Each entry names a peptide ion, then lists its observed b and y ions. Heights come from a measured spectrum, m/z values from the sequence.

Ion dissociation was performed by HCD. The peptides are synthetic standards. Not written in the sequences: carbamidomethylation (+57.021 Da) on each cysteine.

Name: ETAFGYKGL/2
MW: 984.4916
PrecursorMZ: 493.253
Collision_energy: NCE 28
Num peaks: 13
132.102 6 y1
189.123 9 y2
231.098 14 b2
302.135 8 b3
317.218 35 y3
342.689 21 y6++
378.208 3 y7++
480.282 19 y4
537.303 100 y5
684.372 63 y6
755.409 42 y7
854.404 2 b8
856.456 4 y8

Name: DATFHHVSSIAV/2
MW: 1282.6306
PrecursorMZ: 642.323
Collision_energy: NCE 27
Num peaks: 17
118.086 19 y1
187.071 5 b2
189.123 66 y2
288.119 4 b3
302.207 5 y3
404.690 5 b7++
448.206 23 b8++
491.723 90 b9++
548.265 70 b10++
583.783 100 b11++
709.305 11 b6
808.374 19 b7
849.458 7 y8
895.406 12 b8
982.438 19 b9
1095.522 16 b10
1166.559 16 b11

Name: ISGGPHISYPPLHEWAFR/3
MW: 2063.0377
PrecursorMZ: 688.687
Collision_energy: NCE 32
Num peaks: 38
175.119 33 y1
201.123 15 b2
258.145 2 b3
315.166 3 b4
322.187 8 y2
375.201 2 b8++
393.224 13 y3
412.219 2 b5
423.206 58 y6++
456.732 5 b9++
479.748 5 y7++
505.259 9 b10++
528.275 23 y8++
549.278 39 b6
553.785 4 b11++
576.801 100 y9++
579.304 63 y4
658.333 4 y10++
662.362 14 b7
678.857 3 b13++
701.849 4 y11++
708.346 74 y5
743.378 5 b14++
749.394 16 b8
758.391 6 y12++
826.920 2 y13++
845.405 70 y6
875.447 2 y14++
912.457 57 b9
932.468 4 y16++
958.489 20 y7
975.984 8 y17++
1009.510 4 b10
1055.542 50 y8
1106.563 5 b11
1152.595 35 y9
1219.647 12 b12
1315.658 5 y10

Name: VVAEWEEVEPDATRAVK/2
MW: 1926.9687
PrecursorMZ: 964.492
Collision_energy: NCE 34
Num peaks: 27
147.113 4 y1
199.144 43 b2
246.181 2 y2
270.181 27 b3
317.218 3 y3
399.224 19 b4
429.246 2 y8++
473.319 4 y4
574.367 5 y5
585.303 6 b5
607.822 2 y11++
645.404 44 y6
714.346 6 b6
760.431 4 y7
765.383 5 y13++
829.905 2 y14++
843.388 6 b7
857.484 100 y8
865.423 2 y15++
942.457 3 b8
986.527 43 y9
1085.595 38 y10
1214.638 36 y11
1343.680 36 y12
1529.759 21 y13
1658.802 5 y14
1729.839 8 y15

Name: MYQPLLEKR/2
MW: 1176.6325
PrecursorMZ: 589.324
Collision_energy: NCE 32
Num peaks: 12
175.119 7 y1
295.111 13 b2
303.214 11 y2
378.242 6 y6++
423.170 8 b3
432.257 4 y3
523.803 2 y8++
545.341 5 y4
658.425 5 y5
755.477 100 y6
883.536 15 y7
1046.599 4 y8

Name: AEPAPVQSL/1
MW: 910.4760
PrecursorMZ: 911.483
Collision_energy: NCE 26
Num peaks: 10
298.140 3 b3
347.193 8 y3
369.177 4 b4
466.230 3 b5
543.314 83 y5
565.298 10 b6
614.351 2 y6
693.357 15 b7
711.404 100 y7
780.389 9 b8

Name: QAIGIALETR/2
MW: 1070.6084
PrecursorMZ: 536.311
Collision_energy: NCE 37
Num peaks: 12
175.119 18 y1
200.103 30 b2
276.167 52 y2
313.187 14 b3
370.208 2 b4
405.209 10 y3
518.293 24 y4
589.330 85 y5
702.414 18 y6
759.436 100 y7
872.520 54 y8
943.557 9 y9

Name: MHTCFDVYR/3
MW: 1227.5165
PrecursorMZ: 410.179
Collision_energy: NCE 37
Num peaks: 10
175.119 57 y1
269.107 100 b2
338.182 70 y2
370.154 31 b3
437.251 55 y3
530.185 14 b4
552.278 37 y4
677.253 1 b5
699.346 3 y5
792.280 2 b6

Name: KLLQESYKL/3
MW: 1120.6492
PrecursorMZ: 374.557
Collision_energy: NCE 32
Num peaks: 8
132.102 46 y1
242.186 35 b2
260.197 100 y2
355.270 50 b3
423.260 27 y3
483.329 12 b4
510.292 19 y4
639.335 4 y5

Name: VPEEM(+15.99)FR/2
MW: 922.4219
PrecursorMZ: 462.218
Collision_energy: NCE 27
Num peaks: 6
197.128 3 b2
412.684 100 y6++
469.223 1 y3
598.265 7 y4
727.308 15 y5
824.361 13 y6

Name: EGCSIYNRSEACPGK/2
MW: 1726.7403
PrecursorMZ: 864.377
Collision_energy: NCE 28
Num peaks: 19
147.113 9 y1
204.134 9 y2
301.187 100 y3
461.218 20 y4
532.255 11 y5
714.288 5 b12++
748.329 5 y7
771.345 7 y13++
791.325 5 b14++
799.856 22 y14++
904.431 5 y8
980.425 5 b8
1018.473 8 y9
1067.458 4 b9
1181.537 19 y10
1196.500 16 b10
1267.537 21 b11
1427.568 72 b12
1581.642 6 b14

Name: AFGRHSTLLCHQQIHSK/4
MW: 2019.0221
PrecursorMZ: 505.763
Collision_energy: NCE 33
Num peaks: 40
147.113 53 y1
219.113 13 b2
234.145 80 y2
285.151 25 b5++
328.667 28 b6++
371.204 38 y3
379.191 18 b7++
384.198 5 y9+++
427.549 8 b11+++
432.235 14 b4
435.733 18 b8++
439.236 31 y7++
470.235 9 b12+++
492.275 20 b9++
512.921 6 b13+++
519.251 30 y8++
530.272 6 y13+++
569.294 24 b5
572.290 12 b10++
575.793 30 y9++
596.302 40 b15+++
601.313 100 y15+++
612.346 25 y5
625.313 8 b16+++
632.335 31 y10++
640.819 11 b11++
650.336 74 y16+++
656.326 6 b6
682.859 21 y11++
704.849 15 b12++
726.375 12 y12++
740.405 26 y6
757.374 8 b7
768.878 41 b13++
825.420 15 b14++
870.458 12 b8
877.464 30 y7
983.542 13 b9
1037.495 19 y8
1143.573 8 b10